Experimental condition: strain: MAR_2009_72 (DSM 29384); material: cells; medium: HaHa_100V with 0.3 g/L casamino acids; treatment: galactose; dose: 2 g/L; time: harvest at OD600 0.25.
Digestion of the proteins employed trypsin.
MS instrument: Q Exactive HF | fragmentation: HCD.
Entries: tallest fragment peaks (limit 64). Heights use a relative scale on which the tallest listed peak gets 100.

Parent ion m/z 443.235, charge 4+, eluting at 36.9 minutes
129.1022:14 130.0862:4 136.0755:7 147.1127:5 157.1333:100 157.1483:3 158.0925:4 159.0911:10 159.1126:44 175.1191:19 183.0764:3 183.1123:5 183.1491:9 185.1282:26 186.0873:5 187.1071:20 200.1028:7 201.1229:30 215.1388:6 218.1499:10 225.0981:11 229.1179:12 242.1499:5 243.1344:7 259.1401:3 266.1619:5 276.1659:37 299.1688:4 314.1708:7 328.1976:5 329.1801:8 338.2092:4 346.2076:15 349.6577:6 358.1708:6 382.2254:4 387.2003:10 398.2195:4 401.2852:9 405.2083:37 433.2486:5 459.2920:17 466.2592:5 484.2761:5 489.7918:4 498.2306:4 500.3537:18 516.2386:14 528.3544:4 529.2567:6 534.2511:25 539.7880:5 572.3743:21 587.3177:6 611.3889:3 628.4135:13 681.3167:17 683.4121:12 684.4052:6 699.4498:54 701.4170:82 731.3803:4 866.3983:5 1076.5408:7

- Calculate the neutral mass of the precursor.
  In daltons, 1768.911, from (m/z − 1.00728) × 4.

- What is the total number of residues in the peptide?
  The peptide is 15 residues long.

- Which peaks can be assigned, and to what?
  158.0925 = y1-NH3; 175.1191 = y1; 201.1229 = a2; 229.1179 = b2; 259.1401 = y2-NH3; 276.1659 = y2; 299.1688 = int. IGQ; 387.2003 = y3-H2O; 405.2083 = y3; 516.2386 = y4-H2O; 534.2511 = y4; 681.3167 = y5; 866.3983 = y7; 1076.5408 = y9

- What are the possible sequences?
  #1 IDISHKPIGQFEETR (almost certain, 99%)
Likely interfering peptide: SVAQVILR, 2+, precursor 443.28. Ions: 187.1071 = b2; 401.2852 = y3; 500.3537 = y4; 628.4135 = y5; 699.4498 = y6